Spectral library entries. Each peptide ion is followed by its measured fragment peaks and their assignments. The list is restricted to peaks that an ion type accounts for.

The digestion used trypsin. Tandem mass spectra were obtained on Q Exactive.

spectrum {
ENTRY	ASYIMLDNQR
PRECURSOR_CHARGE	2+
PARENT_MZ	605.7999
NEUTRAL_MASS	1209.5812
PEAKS
104.053 2 M immonium
112.088 2 R-NH3 immonium
136.076 100 Y immonium
141.066 3 b2-H2O
159.077 3 b2
175.120 14 y1
217.138 7 internal IM-CO
223.108 5 internal SY-CO
243.110 1 internal NQ
245.132 3 internal IM
249.161 13 internal YI-CO
251.102 3 internal SY
277.155 3 internal YI
286.152 3 y2-NH3
303.177 2 y2
304.130 22 b3-H2O
322.140 6 b3
360.158 1 internal MLD
400.194 4 y3-NH3
417.221 25 y3
515.223 2 y4-NH3
532.251 14 y4
628.307 3 y5-NH3
645.333 29 y5
759.345 2 y6-NH3
776.373 61 y6
889.459 19 y7
}
Probability correct: 99%

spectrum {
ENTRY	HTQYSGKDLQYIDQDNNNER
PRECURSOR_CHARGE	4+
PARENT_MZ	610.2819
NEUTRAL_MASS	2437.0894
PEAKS
110.072 60 H immonium
136.076 100 Y immonium
158.093 4 y1-NH3
175.119 30 y1
201.123 14 internal DL-CO
211.118 3 a2
229.119 6 internal DL
239.115 28 b2
244.093 11 internal DQ
304.161 10 y2
349.166 3 b3-H2O
367.172 6 b3
392.180 3 internal YID
401.178 4 y3-NH3
418.206 18 y3
436.186 3 y7-H2O^2+
450.207 3 b8-H2O^2+
515.222 6 y4-NH3
530.234 14 b4
532.244 20 y4
579.781 3 b10^2+
599.258 5 b5-H2O
617.269 6 b5
629.258 11 y5-NH3
646.293 39 y5
674.293 4 b6
691.316 11 y17^3+
744.291 5 y6-NH3
761.319 19 y6
872.350 18 y7-NH3
889.371 14 y7
917.411 20 b8
987.370 5 y8-NH3
1004.400 22 y8
1030.502 9 b9
}
Probability correct: 99%